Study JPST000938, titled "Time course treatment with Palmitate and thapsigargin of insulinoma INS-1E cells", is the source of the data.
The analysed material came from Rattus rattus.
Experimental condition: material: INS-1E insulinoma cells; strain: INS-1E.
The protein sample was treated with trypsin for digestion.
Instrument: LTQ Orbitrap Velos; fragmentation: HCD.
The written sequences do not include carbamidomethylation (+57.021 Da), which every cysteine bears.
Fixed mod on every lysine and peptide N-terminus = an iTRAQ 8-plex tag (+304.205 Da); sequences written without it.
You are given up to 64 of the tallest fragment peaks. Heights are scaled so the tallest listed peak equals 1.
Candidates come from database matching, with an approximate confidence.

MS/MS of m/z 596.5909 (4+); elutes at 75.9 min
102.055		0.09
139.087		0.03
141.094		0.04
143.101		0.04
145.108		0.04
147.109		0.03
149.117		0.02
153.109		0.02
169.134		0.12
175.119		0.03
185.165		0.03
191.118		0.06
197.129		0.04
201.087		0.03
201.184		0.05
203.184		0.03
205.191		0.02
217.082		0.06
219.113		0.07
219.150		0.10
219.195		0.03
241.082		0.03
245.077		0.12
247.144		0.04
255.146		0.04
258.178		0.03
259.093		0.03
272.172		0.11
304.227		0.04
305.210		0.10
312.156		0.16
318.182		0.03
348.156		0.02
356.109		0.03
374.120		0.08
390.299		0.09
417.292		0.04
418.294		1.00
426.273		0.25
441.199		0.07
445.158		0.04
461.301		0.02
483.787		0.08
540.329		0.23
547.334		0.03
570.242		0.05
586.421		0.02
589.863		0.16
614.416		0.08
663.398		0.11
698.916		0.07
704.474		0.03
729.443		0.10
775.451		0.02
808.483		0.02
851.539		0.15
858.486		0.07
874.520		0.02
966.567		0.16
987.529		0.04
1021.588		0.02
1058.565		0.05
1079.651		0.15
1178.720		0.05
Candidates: {"LPVDEEAFVIDFKPR": "99%"}
Modifications: only the fixed ones
Calculated monoisotopic mass: 2382.3409 Da
Error: -2.7 ppm
Protein match: Peptidylglycine alpha-amidating monooxygenase (Pam, P14925)
Location: 86-100
Measured neutral mass: 2382.334 Da
Ion assignments: y1 175.119, y2 272.172, y3 704.474, y4 851.539, y4++ 426.273, y5 966.567, y5++ 483.787, y6 1079.651, y6++ 540.329, y7 1178.720, y7++ 589.863, y8++ 663.398, y9++ 698.916, b1 418.294, b3 614.416, b4 729.443, b5 858.486, b6 987.529, b7 1058.565, y2-NH3 255.146, a1 390.299, a3 586.421, int(PV-CO) 169.134, int(AF-CO) 191.118, int(PV) 197.129, int(EA) 201.087, int(DE-CO) 217.082, int(AF) 219.113, int(FV-CO) 219.150, int(EE-H2O) 241.082, int(DE) 245.077, int(FV) 247.144, int(EE) 259.093, int(PVD) 312.156, int(AFV) 318.182, int(EAF) 348.156, int(DEE-H2O) 356.109, int(DEE) 374.120, int(PVDE) 441.199, int(DEEA) 445.158, int(PVDEE) 570.242, int(IDFK) 808.483, imm. E 102.055, cleaved tag 305.210